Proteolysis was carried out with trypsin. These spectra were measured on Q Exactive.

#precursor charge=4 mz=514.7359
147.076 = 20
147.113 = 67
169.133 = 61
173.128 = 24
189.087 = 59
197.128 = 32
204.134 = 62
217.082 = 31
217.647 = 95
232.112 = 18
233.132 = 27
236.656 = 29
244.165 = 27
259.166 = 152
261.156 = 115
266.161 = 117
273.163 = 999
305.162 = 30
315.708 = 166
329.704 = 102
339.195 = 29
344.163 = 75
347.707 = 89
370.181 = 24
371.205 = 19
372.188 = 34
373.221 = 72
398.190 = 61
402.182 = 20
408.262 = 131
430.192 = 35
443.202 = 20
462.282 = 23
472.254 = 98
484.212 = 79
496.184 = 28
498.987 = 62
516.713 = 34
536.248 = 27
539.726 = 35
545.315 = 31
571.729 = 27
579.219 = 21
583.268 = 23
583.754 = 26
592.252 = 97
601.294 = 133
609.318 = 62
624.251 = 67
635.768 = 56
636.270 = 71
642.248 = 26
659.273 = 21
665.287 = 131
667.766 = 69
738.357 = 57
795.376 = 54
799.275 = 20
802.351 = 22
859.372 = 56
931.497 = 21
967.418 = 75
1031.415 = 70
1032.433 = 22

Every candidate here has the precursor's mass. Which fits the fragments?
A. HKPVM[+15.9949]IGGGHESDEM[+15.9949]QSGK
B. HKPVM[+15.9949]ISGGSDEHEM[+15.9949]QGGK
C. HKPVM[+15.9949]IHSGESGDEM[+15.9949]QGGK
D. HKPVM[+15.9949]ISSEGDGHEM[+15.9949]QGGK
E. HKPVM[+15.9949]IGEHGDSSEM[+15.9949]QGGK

D
Match counts for b and y ions: 7 for A, 12 for B, 10 for C, 15 for D and 10 for E.

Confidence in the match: near certain
Labelled peaks:
| m/z | ion |
|---|---|
| 147.11 | y1 +K |
| 204.13 | y2 +G |
| 261.16 | y3 +G |
| 536.25 | y5 +M[+15.9949]Q |
| 665.29 | y6 +E |
| 802.35 | y7 +H |
| 859.37 | y8 +G |
| 430.19 | y8++ |
| 1031.42 | y10 +GD |
| 624.25 | y12++ +SE |
| 667.77 | y13++ +S |
| 266.16 | b2 +HK |
| 462.28 | b4 +PV |
| 609.32 | b5 +M[+15.9949] |
| 305.16 | b5++ |
| 371.21 | y4-H2O |
| 372.19 | y4-NH3 |
| 472.25 | y5-CH4SO |
| 601.29 | y6-CH4SO |
| 738.36 | y7-CH4SO |
| 795.38 | y8-CH4SO |
| 398.19 | y8-CH4SO++ |
| 967.42 | y10-CH4SO |
| 571.73 | y11-H2O++ |
| 592.25 | y12-CH4SO++ |
| 635.77 | y13-CH4SO++ |
| 545.32 | b5-CH4SO |
| 344.16 | int PVM[+15.9949] |
| 636.27 | y13-CH4SO++ iso1 |